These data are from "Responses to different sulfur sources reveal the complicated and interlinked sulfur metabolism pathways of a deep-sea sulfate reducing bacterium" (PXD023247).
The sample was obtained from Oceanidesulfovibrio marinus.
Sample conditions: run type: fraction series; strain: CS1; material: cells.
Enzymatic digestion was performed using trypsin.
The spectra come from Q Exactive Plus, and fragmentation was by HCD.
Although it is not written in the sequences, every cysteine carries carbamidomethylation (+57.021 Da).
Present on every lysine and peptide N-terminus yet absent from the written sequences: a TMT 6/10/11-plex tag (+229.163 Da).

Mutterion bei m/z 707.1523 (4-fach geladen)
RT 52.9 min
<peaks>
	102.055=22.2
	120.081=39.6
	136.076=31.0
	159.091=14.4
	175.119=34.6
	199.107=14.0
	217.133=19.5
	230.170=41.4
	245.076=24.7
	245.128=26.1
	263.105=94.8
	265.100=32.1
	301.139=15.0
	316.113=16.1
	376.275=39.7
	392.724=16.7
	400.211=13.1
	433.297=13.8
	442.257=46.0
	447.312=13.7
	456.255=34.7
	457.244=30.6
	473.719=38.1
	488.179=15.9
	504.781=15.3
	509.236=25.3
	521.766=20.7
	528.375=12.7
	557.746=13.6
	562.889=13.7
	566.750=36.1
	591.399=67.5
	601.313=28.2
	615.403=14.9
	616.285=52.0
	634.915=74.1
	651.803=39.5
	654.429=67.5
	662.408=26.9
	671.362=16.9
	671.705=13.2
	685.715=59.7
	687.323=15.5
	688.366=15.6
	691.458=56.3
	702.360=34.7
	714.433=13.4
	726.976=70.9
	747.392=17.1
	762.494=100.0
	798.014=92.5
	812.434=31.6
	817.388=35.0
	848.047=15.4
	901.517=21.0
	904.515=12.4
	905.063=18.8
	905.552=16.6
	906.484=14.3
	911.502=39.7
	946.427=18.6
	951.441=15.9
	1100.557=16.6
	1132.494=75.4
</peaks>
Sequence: ENQTDEADVAAALSGLKPVLAVR - confident
Molecular formula: C117[13C]8H211N31[15N]2O40
Monoisotopic mass: 2824.5700 Da
Cleavages seen: 15 of 22
Species: Oceanidesulfovibrio marinus
Precursor neutral mass: 2824.580 Da
Order not fixed by the main ion series: E1-Q3, L16-K17, P18-V22
Assignments:
175.119: y1
654.429: y6
562.889: y8^2
591.399: y9^2
634.915: y10^2
691.458: y11^2
726.976: y12^2
762.494: y13^2
798.014: y14^2
905.063: y16^2
601.313: b3
702.360: b4
817.388: b5
946.427: b6
1132.494: b8
316.113: internal-DEA
615.403: internal-SGLK
102.055: immonium E
230.170: whole tag